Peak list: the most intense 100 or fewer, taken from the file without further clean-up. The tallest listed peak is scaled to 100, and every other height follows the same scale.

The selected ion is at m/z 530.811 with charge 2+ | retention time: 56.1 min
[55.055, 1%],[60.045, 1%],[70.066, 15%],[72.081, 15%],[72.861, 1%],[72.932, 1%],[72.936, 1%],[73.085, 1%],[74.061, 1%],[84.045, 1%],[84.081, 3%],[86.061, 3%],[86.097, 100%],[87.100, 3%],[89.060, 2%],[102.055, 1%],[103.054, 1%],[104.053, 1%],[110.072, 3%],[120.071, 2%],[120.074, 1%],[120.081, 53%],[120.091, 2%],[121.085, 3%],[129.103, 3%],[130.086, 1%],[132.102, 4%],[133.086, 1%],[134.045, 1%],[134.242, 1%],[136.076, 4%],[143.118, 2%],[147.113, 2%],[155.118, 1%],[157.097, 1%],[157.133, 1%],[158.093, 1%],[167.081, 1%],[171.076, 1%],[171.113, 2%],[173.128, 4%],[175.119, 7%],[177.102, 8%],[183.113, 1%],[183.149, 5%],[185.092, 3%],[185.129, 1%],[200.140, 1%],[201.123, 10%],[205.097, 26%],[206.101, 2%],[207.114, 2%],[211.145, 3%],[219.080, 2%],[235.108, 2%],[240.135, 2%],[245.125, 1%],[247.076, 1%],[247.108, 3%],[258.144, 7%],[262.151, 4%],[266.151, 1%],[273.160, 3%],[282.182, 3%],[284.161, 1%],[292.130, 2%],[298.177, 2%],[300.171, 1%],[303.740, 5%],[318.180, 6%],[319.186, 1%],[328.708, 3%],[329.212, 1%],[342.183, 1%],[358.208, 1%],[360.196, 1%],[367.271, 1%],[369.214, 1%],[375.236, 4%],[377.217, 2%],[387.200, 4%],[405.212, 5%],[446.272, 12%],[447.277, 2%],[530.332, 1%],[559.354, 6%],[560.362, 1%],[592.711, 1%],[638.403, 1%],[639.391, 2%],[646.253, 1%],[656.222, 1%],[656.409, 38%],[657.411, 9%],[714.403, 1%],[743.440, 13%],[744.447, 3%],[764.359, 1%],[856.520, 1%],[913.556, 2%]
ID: FGLSPLALSR (confident, 99%)
Matched intensity: 81%
Cleavages seen: 8 of 9
From protein: Na+/H+ antiporter NhaC/MleN (NhaC) (nhaC, A0A3F3HCS3)
Neutral mass: 1059.607 Da
Assigned peaks: [(60.045, "imm. S"), (70.066, "imm. P"), (86.097, "imm. L/I"), (87.100, "imm. L/I M+1"), (120.081, "imm. F"), (121.085, "imm. F M+1"), (143.118, "internal GL-CO"), (157.097, "internal SP-CO"), (157.133, "internal LA-CO"), (158.093, "y1-NH3"), (167.081, "internal SP-H2O"), (171.113, "internal GL"), (173.128, "internal LS-CO"), (175.119, "y1"), (177.102, "a2"), (183.113, "internal LS-H2O"), (183.149, "internal PL-CO"), (185.092, "internal SP"), (185.129, "internal LA"), (201.123, "internal LS"), (205.097, "b2"), (206.101, "b2 M+1"), (211.145, "internal PL"), (240.135, "internal GLS-H2O"), (245.125, "y2-NH3"), (258.144, "internal GLS"), (262.151, "y2"), (282.182, "internal PLA"), (298.177, "internal LSP"), (300.171, "b3-H2O"), (318.180, "b3"), (319.186, "b3 M+1"), (328.708, "y6++"), (329.212, "y6++ M+1"), (358.208, "y3-NH3"), (369.214, "internal SPLA"), (375.236, "y3"), (377.217, "a4"), (387.200, "b4-H2O"), (405.212, "b4"), (446.272, "y4"), (447.277, "y4 M+1"), (559.354, "y5"), (560.362, "y5 M+1"), (638.403, "y6-H2O"), (656.409, "y6"), (657.411, "y6 M+1"), (743.440, "y7"), (744.447, "y7 M+1"), (856.520, "y8")]

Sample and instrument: The sample was sourced from Fructobacillus tropaeoli. Protease for the digest: trypsin. Acquisition details: instrument Q Exactive HF, fragmentation HCD.